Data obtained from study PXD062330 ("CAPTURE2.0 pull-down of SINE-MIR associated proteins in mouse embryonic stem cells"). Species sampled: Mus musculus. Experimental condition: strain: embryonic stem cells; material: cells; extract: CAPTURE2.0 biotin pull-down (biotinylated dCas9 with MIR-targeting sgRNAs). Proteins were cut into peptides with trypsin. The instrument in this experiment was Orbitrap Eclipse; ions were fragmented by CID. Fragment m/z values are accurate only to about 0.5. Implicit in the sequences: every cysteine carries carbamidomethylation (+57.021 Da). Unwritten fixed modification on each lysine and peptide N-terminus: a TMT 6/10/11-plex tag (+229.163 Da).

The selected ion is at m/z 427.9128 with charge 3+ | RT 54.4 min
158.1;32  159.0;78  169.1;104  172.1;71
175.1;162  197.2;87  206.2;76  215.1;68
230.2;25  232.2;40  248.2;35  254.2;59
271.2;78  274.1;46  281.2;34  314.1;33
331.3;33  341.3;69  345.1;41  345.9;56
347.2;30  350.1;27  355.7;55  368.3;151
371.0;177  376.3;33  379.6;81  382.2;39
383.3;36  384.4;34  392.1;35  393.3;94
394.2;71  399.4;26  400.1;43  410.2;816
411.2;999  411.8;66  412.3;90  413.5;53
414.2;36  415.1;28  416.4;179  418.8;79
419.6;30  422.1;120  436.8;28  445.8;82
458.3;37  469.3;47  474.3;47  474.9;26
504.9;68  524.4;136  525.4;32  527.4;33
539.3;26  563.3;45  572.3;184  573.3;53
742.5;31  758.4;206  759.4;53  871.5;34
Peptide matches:
#1 DLNWIHVR | almost certain, 99%
Mods: only the fixed ones
Elemental formula: C56[13C]4H93N16[15N]O14
Calculated mass: 1280.7192 Da
Precursor mass error: -2.1 ppm
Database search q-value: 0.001
From protein: Kinesin-like protein KIF20A (Kif20a, P97329)
Residues: 342-349
Fragment matches:
ion	m/z
y1-NH3	158.1
Imm-W	159.0
y1	175.1
y2	274.1
b1	345.1
y5++	355.7
b4-H2O++	371.0
b4++	379.6
y3-H2O	393.3
y3	411.2
precursor-H2O+++	422.1
b2	458.3
y7++	469.3
y4	524.4
y4 13C	525.4
b3	572.3
b3 13C	573.3
b4	758.4
b4 13C	759.4
b5	871.5